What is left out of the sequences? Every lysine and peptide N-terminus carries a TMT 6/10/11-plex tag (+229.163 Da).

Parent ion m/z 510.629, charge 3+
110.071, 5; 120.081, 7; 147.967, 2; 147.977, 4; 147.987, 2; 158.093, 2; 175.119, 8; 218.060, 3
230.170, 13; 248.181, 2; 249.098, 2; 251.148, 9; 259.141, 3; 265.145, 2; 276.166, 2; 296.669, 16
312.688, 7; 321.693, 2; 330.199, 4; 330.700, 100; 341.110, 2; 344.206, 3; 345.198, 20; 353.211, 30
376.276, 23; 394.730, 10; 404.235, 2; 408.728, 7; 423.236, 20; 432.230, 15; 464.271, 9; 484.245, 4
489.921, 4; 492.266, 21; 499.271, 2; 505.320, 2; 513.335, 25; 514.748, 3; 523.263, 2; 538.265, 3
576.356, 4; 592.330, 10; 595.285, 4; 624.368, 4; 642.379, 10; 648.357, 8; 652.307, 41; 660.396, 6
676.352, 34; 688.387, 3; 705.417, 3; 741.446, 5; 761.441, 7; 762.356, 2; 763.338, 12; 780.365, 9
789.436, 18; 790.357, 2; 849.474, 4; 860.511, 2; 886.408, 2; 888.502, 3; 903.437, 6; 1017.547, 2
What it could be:
1) DSPFLVEHK (high, 99%)
Theoretical neutral mass: 1528.8655 Da; Share of listed intensity explained: 36%; Cleavages seen: 7 of 8; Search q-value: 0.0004; Source protein: PPFIA binding protein 2 (PPFIBP2, A0A8C0QL83); Location: 525-533; Organism: Canis lupus; Observed mass: 1528.865 Da; Residues whose order the peaks leave open: P3-F4
Annotated peaks: y1 376.28, y2 513.34, y3 642.38, y3++ 321.69, y4 741.45, b1 345.20, b2 432.23, b4 676.35, b5 789.44, b6 888.50, b7 1017.55, y3-H2O 624.37, y3-H2O++ 312.69, a2 404.24, a4 648.36, a5 761.44, a6 860.51, Imm-H 110.07, Imm-F 120.08, tag ion 230.17

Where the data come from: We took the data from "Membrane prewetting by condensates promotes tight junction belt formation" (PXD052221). Material from Canis lupus familiaris was analysed. The sample: strain: MDCK-II. Digest: trypsin. Which instrument? Orbitrap Fusion Lumos.